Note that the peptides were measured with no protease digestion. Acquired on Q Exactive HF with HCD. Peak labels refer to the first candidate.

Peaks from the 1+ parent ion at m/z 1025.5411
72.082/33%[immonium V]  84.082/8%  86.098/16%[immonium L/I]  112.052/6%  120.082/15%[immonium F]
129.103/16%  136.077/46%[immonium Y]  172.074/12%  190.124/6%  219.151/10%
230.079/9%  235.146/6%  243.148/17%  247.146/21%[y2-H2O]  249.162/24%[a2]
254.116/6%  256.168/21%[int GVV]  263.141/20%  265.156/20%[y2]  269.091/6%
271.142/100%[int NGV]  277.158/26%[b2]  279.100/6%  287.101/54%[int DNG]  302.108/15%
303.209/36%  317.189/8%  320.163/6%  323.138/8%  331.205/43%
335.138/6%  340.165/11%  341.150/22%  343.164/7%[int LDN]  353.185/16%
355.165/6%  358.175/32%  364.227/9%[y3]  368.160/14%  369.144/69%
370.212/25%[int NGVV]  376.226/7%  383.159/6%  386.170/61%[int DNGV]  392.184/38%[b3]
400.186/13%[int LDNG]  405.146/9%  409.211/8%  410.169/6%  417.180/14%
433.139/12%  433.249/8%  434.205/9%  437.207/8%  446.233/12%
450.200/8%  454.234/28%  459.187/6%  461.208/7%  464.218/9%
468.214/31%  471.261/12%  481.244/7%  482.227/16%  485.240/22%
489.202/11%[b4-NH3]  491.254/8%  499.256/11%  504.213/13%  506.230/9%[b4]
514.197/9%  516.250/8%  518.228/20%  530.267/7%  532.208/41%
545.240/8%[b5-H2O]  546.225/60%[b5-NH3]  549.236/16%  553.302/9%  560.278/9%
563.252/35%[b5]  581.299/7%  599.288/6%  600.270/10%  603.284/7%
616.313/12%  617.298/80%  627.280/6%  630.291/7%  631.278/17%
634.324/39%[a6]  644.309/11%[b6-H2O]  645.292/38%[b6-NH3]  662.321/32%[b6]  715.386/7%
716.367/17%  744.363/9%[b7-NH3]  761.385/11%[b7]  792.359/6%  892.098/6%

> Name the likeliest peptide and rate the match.
YLDNGVVFV
Estimated probability: 99%